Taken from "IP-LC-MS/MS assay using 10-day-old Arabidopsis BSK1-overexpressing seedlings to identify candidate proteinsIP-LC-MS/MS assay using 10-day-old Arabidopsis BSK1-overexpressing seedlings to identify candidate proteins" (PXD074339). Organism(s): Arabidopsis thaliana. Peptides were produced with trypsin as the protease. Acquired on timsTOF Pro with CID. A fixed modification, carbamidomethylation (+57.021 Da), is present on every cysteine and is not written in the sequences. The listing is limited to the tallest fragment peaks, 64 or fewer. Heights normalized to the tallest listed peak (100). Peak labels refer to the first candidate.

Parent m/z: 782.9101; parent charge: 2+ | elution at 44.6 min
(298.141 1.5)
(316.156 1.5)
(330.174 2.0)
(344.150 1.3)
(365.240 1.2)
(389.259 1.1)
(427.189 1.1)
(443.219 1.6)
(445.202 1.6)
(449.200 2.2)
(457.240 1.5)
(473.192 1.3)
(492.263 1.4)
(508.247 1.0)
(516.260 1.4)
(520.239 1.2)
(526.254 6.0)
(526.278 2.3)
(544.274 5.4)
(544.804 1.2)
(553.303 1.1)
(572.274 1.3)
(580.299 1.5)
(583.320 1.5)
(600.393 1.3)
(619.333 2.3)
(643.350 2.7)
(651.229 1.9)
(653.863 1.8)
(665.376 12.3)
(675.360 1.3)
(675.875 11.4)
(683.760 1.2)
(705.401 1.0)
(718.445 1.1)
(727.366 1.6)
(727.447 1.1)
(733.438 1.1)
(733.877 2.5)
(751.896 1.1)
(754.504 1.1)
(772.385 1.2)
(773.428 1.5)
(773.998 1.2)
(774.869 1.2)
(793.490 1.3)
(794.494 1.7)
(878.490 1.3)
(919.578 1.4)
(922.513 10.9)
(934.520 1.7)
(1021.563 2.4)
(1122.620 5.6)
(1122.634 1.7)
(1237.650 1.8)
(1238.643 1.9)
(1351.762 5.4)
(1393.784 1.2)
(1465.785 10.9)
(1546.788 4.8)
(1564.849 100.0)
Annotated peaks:
  1564.849 parent
  665.376 y5
  675.875 y11(2+)
  922.513 y7
  1465.785 y12
  526.254 b5-H2O
  1122.620 y9
  544.274 b5
  643.350 b6
  1021.563 y8
  619.333 y10(2+)
  1238.643 y10 iso1
  1237.650 y10
  443.219 b4
  772.385 b7
  389.259 y3
  553.303 y9-NH3(2+)
Sequence: VDIDTVEKFETLR
P(correct): 99%
Mods: none
Molecular formula: C69H113N17O24
Monoisotopic mass: 1563.8144 Da
Error: -5.6 ppm
Cleavages seen: 9 of 12
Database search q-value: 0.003
Precursor neutral mass: 1563.806 Da
Residues the ladder does not order: F9-E10, T11-R13